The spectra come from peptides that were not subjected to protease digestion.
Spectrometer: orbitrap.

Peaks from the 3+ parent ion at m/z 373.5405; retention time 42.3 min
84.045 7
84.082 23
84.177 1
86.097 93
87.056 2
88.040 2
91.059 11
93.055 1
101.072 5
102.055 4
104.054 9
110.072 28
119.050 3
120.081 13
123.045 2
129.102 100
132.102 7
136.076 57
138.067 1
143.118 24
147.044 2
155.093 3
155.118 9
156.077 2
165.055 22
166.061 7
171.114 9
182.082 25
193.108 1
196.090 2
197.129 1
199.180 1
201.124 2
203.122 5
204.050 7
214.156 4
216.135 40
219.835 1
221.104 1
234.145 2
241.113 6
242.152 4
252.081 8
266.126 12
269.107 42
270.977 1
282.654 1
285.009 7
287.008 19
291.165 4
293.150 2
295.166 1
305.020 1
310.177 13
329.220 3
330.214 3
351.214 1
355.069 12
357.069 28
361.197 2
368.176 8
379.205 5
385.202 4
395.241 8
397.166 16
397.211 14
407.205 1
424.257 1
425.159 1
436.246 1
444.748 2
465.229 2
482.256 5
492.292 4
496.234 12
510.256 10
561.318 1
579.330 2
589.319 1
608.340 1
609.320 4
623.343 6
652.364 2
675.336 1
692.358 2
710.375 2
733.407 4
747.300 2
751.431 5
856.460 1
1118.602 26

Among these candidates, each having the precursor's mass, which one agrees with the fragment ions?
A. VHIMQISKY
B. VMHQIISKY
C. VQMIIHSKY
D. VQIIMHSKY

Option: B; peptide: VMHQIISKY. Matches among the b and y ions: 5 for A, 8 for B, 3 for C and 3 for D.

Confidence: 99%
Annotation:
182.082 y1
310.177 y2
397.211 y3
751.431 y6
444.748 y7^2
368.176 b3
496.234 b4
609.320 b5
293.150 y2-NH3
203.122 a2
1118.602 parent
329.220 int ISK
397.166 int MHQ
492.292 int HQII
84.045 Imm-Q-NH3
84.082 Imm-K-NH3
86.097 Imm-L/I
101.072 Imm-Q
104.054 Imm-M
110.072 Imm-H
136.076 Imm-Y